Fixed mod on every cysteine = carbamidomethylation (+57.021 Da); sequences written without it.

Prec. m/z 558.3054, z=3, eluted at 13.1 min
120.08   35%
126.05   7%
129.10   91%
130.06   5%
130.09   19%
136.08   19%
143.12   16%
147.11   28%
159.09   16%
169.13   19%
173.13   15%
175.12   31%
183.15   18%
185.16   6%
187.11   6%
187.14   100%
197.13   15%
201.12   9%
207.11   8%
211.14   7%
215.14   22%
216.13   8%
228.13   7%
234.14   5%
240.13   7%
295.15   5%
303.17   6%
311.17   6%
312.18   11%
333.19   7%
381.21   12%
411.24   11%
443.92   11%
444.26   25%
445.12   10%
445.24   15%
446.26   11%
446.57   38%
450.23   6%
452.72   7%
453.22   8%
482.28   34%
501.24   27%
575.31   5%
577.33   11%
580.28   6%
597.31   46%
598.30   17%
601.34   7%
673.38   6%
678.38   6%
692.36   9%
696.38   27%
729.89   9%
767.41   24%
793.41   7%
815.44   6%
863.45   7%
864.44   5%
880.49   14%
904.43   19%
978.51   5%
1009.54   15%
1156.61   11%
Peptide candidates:
* TLSSKFELAVDAVHR (prob. 0.99)
Calculated mass: 1671.8944 Da; Precursor error: -0.0 ppm
Peak assignments:
120.08   35% "immonium F"
126.05   7% "unassigned"
129.10   91% "unassigned"
130.06   5% "unassigned"
130.09   19% "unassigned"
136.08   19% "unassigned"
143.12   16% "unassigned"
147.11   28% "unassigned"
159.09   16% "unassigned"
169.13   19% "unassigned"
173.13   15% "internal LS-CO"
175.12   31% "y1"
183.15   18% "unassigned"
185.16   6% "unassigned"
187.11   6% "unassigned"
187.14   100% "a2"
197.13   15% "b2-H2O"
201.12   9% "internal LS"
207.11   8% "unassigned"
211.14   7% "unassigned"
215.14   22% "b2"
216.13   8% "internal SK"
228.13   7% "unassigned"
234.14   5% "unassigned"
240.13   7% "unassigned"
295.15   5% "y2-NH3"
303.17   6% "internal SSK"
311.17   6% "unassigned"
312.18   11% "y2"
333.19   7% "unassigned"
381.21   12% "unassigned"
411.24   11% "y3"
443.92   11% "unassigned"
444.26   25% "unassigned"
445.12   10% "unassigned"
445.24   15% "unassigned"
446.26   11% "unassigned"
446.57   38% "unassigned"
450.23   6% "internal SSKF"
452.72   7% "unassigned"
453.22   8% "unassigned"
482.28   34% "y4"
501.24   27% "unassigned"
575.31   5% "unassigned"
577.33   11% "unassigned"
580.28   6% "y5-NH3"
597.31   46% "y5"
598.30   17% "unassigned"
601.34   7% "unassigned"
673.38   6% "unassigned"
678.38   6% "unassigned"
692.36   9% "unassigned"
696.38   27% "y6"
729.89   9% "y13^2"
767.41   24% "y7"
793.41   7% "b7"
815.44   6% "unassigned"
863.45   7% "unassigned"
864.44   5% "unassigned"
880.49   14% "y8"
904.43   19% "unassigned"
978.51   5% "unassigned"
1009.54   15% "y9"
1156.61   11% "y10"

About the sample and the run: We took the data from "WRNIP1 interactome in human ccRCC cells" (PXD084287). Sample from Homo sapiens. Conditions of this sample: strain: 786-O; material: cell lysate immunoprecipitate; health: clear cell renal cell carcinoma; treatment: MG132; time: 6 h; extract: anti-WRNIP1 immunoprecipitation. The peptides result from digestion with trypsin. For these measurements the instrument was Q Exactive HF and fragmentation was done by HCD.